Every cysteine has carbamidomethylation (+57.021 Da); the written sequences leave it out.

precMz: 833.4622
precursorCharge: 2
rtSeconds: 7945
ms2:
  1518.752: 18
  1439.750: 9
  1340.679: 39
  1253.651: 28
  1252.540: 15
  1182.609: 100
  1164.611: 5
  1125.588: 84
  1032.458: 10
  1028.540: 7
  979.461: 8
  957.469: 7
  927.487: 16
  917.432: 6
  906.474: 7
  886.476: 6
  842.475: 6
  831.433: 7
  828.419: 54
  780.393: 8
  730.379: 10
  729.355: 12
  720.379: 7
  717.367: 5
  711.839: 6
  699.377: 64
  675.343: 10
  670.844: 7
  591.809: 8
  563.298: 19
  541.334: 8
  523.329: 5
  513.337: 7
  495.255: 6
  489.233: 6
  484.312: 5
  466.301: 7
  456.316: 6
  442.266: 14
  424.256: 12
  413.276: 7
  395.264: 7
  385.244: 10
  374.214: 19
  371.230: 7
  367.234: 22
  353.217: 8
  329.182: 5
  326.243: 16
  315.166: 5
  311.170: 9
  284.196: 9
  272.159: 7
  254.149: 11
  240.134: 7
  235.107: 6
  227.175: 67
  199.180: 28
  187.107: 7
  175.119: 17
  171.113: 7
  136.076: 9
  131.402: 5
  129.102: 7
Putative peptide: LLVSAGPTVEPIDQAR
Confidence: confident
Calculated monoisotopic mass: 1664.9097 Da | Share of listed intensity explained: 68% | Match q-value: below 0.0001 | Precursor neutral mass: 1664.910 Da
Assigned peaks:
y(1)	175.119
y(3)	374.214
y(6)	699.377
y(7)	828.419
y(8)	927.487
y(9)	1028.540
y(10)	1125.588
y(10) 2+	563.298
y(11)	1182.609
y(11) 2+	591.809
y(12)	1253.651
y(13)	1340.679
y(13) 2+	670.844
y(14)	1439.750
y(14) 2+	720.379
b(2)	227.175
b(3)	326.243
b(4)	413.276
b(5)	484.312
b(6)	541.334
b(4)-H2O	395.264
b(5)-H2O	466.301
a(2)	199.180
a(5)	456.316
a(6)	513.337
int. VS	187.107
int. VSAG	315.166
int. LVSA	371.230

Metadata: Conditions of this sample: organism: Synechococcus; treatment: cyanophage infection. Cleavage enzyme: trypsin. Measured on Q Exactive (HCD).